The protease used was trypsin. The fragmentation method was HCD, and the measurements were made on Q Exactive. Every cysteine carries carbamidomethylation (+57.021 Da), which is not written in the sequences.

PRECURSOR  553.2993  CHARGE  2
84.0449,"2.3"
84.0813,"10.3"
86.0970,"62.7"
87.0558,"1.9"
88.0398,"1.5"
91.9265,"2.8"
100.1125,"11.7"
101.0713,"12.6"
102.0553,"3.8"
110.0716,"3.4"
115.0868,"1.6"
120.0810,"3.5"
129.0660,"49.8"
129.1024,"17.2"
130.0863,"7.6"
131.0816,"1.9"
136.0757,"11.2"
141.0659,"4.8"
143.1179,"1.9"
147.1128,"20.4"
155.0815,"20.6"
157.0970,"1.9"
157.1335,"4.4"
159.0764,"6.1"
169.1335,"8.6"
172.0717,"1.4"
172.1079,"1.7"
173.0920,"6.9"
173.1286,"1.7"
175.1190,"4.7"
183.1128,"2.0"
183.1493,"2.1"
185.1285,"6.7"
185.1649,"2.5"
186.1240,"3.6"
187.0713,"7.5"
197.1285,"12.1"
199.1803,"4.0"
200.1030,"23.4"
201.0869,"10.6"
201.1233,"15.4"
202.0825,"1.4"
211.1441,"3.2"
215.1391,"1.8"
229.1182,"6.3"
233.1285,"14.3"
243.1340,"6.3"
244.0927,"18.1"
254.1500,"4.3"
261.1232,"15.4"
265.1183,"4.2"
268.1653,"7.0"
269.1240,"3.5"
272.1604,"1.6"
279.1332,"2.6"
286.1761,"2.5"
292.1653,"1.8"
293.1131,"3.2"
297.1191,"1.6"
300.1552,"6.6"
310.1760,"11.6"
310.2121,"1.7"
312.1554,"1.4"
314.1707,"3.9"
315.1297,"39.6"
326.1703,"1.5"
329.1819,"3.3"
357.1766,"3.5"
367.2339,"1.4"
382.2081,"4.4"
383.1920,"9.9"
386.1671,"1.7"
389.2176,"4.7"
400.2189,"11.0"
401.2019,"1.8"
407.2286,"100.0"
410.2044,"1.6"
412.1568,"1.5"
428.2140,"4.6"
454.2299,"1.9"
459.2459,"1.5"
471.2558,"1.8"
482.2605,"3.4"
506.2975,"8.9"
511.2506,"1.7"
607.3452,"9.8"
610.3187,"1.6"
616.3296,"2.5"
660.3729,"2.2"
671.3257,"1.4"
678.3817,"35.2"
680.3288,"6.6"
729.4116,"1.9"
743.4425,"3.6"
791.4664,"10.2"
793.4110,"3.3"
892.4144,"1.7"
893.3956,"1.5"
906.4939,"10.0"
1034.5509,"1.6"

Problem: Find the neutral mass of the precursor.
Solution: 1104.584 Da, from (m/z − 1.00728) × 2.

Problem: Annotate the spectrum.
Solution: 147.1128 y1 +K, 310.1760 y2 +Y, 407.2286 y3 +P, 506.2975 y4 +V, 607.3452 y5 +T, 678.3817 y6 +A, 791.4664 y7 +I, 906.4939 y8 +D, 1034.5509 y10 +GA, 129.0660 b2 +AG, 200.1030 b3 +A, 315.1297 b4 +D, 428.2140 b5 +I, 129.1024 y1-H2O, 130.0863 y1-NH3, 292.1653 y2-H2O, 389.2176 y3-H2O, 660.3729 y6-H2O, 297.1191 b4-H2O, 410.2044 b5-H2O, 101.0713 a2, 172.1079 a3, 400.2189 a5, 155.0815 internal AT-H2O, 157.1335 internal IA-CO, 159.0764 internal AD-CO, 169.1335 internal VP-CO, 173.0920 internal AT, 173.1286 internal TV-CO, 183.1128 internal TV-H2O, 185.1285 internal IA, 187.0713 internal AD, 197.1285 internal VP, 201.1233 internal TV, 229.1182 internal DI, 233.1285 internal PY-CO, 244.0927 internal GAD, 254.1500 internal ATV-H2O, 261.1232 internal PY, 268.1653 internal IAT-H2O, 272.1604 internal ATV, 286.1761 internal IAT, 300.1552 internal ADI, 357.1766 internal GADI, 401.2019 internal DIAT, 84.0813 imm. K-NH3, 86.0970 imm. L/I, 88.0398 imm. D, 136.0757 imm. Y

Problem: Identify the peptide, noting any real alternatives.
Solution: AGADIATVPYK
Match confidence: very high

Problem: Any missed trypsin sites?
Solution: Zero.

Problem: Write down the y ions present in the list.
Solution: y1, y2, y3, y4, y5, y6, y7, y8 and y10.